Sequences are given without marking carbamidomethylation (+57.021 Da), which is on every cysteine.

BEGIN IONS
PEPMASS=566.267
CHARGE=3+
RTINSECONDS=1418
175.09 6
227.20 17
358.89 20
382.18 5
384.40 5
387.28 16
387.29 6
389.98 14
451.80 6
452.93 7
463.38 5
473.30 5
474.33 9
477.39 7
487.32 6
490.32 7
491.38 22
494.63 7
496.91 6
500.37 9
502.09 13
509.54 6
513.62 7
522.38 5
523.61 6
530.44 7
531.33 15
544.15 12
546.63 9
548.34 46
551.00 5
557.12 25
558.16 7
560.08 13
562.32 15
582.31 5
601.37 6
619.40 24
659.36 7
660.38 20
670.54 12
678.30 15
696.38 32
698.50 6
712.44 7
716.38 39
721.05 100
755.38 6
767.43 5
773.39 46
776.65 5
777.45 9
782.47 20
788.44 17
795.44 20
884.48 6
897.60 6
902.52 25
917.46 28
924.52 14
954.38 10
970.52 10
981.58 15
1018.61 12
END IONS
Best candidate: EHDLSNVEGPAGTTNR
Probability: 99%
Modified residues: none
Explained intensity: 45%
Backbone bonds with an ion: 9 of 15
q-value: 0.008
Peak labels: y1 175.09, y5 548.34, y6 619.40, y7 716.38, y7 2+ 358.89, y8 773.39, y8 2+ 387.28, y9 902.52, y9 2+ 451.80, b3 382.18, b5 582.31, b6 696.38, b7 795.44, b8 924.52, b9 981.58, y4-H2O 473.30, y4-NH3 474.33, y5-H2O 530.44, y6-H2O 601.37, y7-H2O 698.50, y9-H2O 884.48, b6-H2O 678.30, b7-H2O 777.45, a7 767.43, y4 or b9 2+ 491.38

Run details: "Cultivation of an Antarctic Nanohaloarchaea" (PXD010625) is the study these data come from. Experimental condition: run type: fraction series; organism: Candidatus Nanohaloarchaeum antarcticus with Halorubrum lacusprofundi (enrichment co-culture); material: cells (whole cell protein extract); extract: SDS-PAGE gel slice, in-gel trypsin digest; fraction: gel slice 175-315 kDa. Enzyme: trypsin. Spectra from Orbitrap Fusion Lumos. Fragment masses are of low resolution, good to about 0.5 m/z.